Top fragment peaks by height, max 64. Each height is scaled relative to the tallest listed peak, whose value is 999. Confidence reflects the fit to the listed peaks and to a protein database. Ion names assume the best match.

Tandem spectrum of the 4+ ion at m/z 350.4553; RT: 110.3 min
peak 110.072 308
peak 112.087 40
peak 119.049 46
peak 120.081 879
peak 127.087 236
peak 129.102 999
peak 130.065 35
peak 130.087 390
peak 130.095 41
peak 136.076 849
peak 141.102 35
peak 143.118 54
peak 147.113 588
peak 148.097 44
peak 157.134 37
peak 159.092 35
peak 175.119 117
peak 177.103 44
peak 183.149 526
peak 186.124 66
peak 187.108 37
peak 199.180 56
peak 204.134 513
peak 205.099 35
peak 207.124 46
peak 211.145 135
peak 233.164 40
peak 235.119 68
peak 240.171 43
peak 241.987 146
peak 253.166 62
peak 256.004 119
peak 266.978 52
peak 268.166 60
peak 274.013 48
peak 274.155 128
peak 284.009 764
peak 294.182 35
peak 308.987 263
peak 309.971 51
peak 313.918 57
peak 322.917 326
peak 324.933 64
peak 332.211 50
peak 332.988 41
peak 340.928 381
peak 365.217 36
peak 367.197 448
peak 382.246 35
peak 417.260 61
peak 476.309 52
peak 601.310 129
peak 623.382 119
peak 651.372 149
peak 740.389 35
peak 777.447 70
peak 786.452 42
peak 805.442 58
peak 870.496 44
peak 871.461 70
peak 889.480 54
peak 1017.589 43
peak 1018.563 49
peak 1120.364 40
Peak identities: 129.102 is y1-H2O | 120.081 is F immonium | 136.076 is Y immonium | 147.113 is y1 | 204.134 is y2 | 367.197 is y3 | 130.087 is y1-NH3 | 110.072 is H immonium | 601.310 is y5 | 235.119 is int. PH | 186.124 is y2-H2O | 417.260 is int. FLR | 207.124 is int. PH-CO | 870.496 is y7 | 112.087 is R-NH3 immonium | 187.108 is y2-NH3 | 365.217 is b3-NH3 | 740.389 is y6-NH3 | 382.246 is b3
Sequence: [Carbamyl]-PLKFLRPHYGK (near certain)
Elemental formula: C67H103N19O14
Precursor error: -0.8 ppm
Explained intensity: 53%
Bond coverage: 6 of 10
Organism: Homo sapiens
Order not fixed by the main ion series: P1-K3, L5-R6, P7-H8

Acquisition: The sample analysed here came from Homo sapiens. The sample: strain: HEK293T; material: cells; method: Q Exactive, data-dependent MS/MS. The peptides come from proteins digested with trypsin. MS2 fragmentation method: HCD.